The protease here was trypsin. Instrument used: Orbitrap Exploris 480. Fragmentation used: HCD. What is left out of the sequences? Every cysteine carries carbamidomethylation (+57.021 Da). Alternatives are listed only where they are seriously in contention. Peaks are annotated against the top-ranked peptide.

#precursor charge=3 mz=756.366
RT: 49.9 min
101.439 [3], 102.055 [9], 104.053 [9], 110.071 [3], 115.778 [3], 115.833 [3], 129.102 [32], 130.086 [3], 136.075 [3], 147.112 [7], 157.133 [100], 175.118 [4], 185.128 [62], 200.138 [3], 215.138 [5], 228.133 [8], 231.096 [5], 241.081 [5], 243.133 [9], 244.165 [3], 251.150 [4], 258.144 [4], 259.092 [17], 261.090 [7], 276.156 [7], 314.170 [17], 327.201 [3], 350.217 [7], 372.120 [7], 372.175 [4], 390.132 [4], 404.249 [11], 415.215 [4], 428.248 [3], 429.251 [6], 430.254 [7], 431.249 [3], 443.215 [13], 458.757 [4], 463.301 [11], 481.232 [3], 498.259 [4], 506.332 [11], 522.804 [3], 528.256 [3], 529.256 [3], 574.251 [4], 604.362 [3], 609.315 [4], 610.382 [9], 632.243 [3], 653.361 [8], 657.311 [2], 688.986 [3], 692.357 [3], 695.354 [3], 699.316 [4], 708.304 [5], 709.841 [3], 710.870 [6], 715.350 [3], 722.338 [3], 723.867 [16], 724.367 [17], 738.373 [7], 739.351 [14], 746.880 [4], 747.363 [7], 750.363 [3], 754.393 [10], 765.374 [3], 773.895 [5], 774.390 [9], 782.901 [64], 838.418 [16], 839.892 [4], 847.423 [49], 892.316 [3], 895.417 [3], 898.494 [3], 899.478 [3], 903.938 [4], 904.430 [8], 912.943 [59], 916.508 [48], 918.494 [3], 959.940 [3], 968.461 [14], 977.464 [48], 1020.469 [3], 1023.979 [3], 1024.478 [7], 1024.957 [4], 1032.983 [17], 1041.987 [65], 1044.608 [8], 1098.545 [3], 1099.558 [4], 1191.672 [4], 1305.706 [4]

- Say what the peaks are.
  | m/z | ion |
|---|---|
| 147.11 | y1 |
| 276.16 | y2 |
| 404.25 | y3 |
| 604.36 | y5 |
| 916.51 | y8 |
| 458.76 | y8^2+ |
| 1044.61 | y9 |
| 522.80 | y9^2+ |
| 1191.67 | y10 |
| 1305.71 | y11 |
| 653.36 | y11^2+ |
| 710.87 | y12^2+ |
| 754.39 | y13^2+ |
| 782.90 | y14^2+ |
| 847.42 | y15^2+ |
| 912.94 | y16^2+ |
| 977.46 | y17^2+ |
| 1041.99 | y18^2+ |
| 185.13 | b2 |
| 314.17 | b3 |
| 443.22 | b4 |
| 574.25 | b5 |
| 129.10 | y1-H2O |
| 130.09 | y1-NH3 |
| 258.14 | y2-H2O |
| 898.49 | y8-H2O |
| 899.48 | y8-NH3 |
| 773.90 | y14-H2O^2+ |
| 774.39 | y14-NH3^2+ |
| 838.42 | y15-H2O^2+ |
| 903.94 | y16-H2O^2+ |
| 904.43 | y16-NH3^2+ |
| 968.46 | y17-H2O^2+ |
| 1032.98 | y18-H2O^2+ |
| 157.13 | a2 |
| 415.22 | a4 |
| 750.36 | prec-H2O^3+ |
| 215.14 | internal LE-CO |
| 231.10 | internal EE-CO |
| 241.08 | internal EE-H2O |
| 243.13 | internal LE |
| 259.09 | internal EE |
| 261.09 | internal EM |
| 372.12 | internal EEM-H2O |
| 372.18 | internal LEE |
| 390.13 | internal EEM |
| 102.06 | Imm-E |
| 104.05 | Imm-M |

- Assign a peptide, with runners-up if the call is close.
  ALEEMEGSDNFKPNTSIKEK
Reliability: confident

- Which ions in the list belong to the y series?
  y1, y2, y3, y5, y8, y9, y10, y11, y12, y13, y14, y15, y16, y17 and y18.

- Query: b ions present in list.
  b2, b3, b4 and b5.

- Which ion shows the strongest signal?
  Assignment for m/z 157.133: a2, i.e. the first 2 residues (AL), charge 1+, minus CO.